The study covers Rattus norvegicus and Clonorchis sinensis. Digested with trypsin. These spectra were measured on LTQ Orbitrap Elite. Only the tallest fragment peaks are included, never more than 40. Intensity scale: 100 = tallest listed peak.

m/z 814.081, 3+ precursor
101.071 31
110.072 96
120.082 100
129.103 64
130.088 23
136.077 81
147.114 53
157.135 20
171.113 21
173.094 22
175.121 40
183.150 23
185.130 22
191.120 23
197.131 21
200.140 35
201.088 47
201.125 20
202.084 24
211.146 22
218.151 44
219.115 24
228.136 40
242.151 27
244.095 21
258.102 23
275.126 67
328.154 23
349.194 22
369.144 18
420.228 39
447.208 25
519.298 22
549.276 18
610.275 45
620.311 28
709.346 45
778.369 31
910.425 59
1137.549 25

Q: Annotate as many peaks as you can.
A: 101.071 -> immonium Q; 110.072 -> immonium H; 129.103 -> y1-H2O+; 130.088 -> y1-NH3+; 136.077 -> immonium Y; 147.114 -> y1+; 157.135 -> IA-CO internal; 173.094 -> AT internal; 185.130 -> IA internal; 200.140 -> y2-H2O+; 201.088 -> AE internal; 201.125 -> y2-NH3+; 202.084 -> SN internal; 218.151 -> y2+; 228.136 -> NL internal; 242.151 -> QL internal; 275.126 -> b2+; 328.154 -> b3-H2O+; 349.194 -> y3+; 420.228 -> y4+; 447.208 -> b4+; 549.276 -> y5+; 610.275 -> b5+; 620.311 -> y6+; 709.346 -> b6+; 778.369 -> b7-H2O+; 910.425 -> b8+; 1137.549 -> b10+

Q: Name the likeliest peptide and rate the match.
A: HHATYVSNLNIAEEQLAEAMAK [99%]